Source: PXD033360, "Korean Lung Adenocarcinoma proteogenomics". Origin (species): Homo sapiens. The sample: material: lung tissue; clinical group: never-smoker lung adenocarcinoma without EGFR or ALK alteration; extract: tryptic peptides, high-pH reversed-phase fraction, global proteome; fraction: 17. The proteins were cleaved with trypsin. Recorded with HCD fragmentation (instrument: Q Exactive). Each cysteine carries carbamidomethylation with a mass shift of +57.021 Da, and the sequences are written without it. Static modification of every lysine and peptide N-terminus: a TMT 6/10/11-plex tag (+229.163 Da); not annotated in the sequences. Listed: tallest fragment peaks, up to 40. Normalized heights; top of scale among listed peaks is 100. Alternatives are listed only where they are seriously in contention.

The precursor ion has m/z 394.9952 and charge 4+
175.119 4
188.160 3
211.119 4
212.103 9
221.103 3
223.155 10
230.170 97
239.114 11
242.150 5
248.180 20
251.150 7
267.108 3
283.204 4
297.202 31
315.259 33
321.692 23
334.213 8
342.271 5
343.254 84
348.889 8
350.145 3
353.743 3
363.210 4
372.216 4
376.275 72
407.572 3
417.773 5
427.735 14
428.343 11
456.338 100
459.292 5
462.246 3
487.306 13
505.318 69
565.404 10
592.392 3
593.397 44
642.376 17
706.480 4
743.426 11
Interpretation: ILHIQTHEK, high
Mods: only the fixed ones
Chemical formula: C66[13C]8H123N17[15N]2O18
Precursor mass error: +0.9 ppm
Intensity explained: 90%
Protein match: Antiviral innate immune response receptor RIG-I (RIGI, O95786)
Observed mass: 1575.952 Da
Residues whose order the peaks leave open: none
What each peak is: 211.12 internal TH-CO; 221.10 internal TH-H2O; 223.16 internal LH-CO; 230.17 intact tag; 239.11 internal TH; 242.15 internal IQ; 251.15 internal LH; 267.11 internal HE; 297.20 b3²⁺; 315.26 a1; 321.69 y3²⁺; 343.25 b1; 353.74 b4²⁺; 363.21 y4-H2O²⁺; 372.22 y4²⁺; 376.28 y1; 417.77 b5²⁺; 427.74 y5-NH3²⁺; 428.34 a2; 456.34 b2; 459.29 b6-H2O²⁺; 487.31 y2-H2O; 505.32 y2; 565.40 a3; 593.40 b3; 642.38 y3; 706.48 b4; 743.43 y4